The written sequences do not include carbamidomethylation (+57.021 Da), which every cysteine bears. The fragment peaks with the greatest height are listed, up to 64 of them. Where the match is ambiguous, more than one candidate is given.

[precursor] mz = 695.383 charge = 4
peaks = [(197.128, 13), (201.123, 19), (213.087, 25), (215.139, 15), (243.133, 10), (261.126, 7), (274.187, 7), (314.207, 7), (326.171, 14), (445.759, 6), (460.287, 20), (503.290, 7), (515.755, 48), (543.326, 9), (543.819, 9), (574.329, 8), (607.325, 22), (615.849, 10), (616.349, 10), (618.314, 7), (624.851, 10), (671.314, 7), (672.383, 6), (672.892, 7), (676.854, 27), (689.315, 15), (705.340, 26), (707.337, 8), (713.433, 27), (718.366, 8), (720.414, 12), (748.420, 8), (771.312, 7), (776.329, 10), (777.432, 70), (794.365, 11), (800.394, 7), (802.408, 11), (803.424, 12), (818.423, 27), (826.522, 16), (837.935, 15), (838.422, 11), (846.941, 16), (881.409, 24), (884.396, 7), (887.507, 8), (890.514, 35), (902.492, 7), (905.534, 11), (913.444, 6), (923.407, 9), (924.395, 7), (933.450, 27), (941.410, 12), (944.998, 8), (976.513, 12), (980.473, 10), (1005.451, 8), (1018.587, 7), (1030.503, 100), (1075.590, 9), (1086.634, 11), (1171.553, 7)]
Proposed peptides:
1. TKHPNLTILETIEDSPVLGLM(+15.99)SVVR [firm]
Chemical formula: C122H208N32O39S
Theoretical neutral mass: 2777.4997 Da
Matched intensity: 38%
Protein's organism: Ectocarpus siliculosus
Residues whose order the peaks leave open: T1-I8, I12-D14, P16-V17, S22-V23, V24-R25
Labelled peaks: 274.187 = y2, 460.287 = y4, 607.325 = y5, 720.414 = y6, 777.432 = y7, 890.514 = y8, 445.759 = y8^2, 1086.634 = y10, 543.819 = y10^2, 905.534 = b8, 1018.587 = b9, 574.329 = b10^2, 624.851 = b11^2, 803.424 = b14^2, 846.941 = b15^2, 944.998 = b17^2, 543.326 = y5-CH4SO, 713.433 = y7-CH4SO, 887.507 = b8-H2O, 615.849 = b11-H2O^2, 616.349 = b11-NH3^2, 672.383 = b12-H2O^2, 672.892 = b12-NH3^2, 837.935 = b15-H2O^2, 838.422 = b15-NH3^2

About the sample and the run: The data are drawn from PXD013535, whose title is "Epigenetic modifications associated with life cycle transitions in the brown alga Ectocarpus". In terms of species, the sample is from Ectocarpus siliculosus. Experimental condition: strain: Ec32; material: histones from isolated nuclei; extract: acid-extracted histones, SDS-PAGE gel band, protease digest. Protease for the digest: trypsin. Precursors were fragmented using HCD; instrument: Q Exactive HF-X.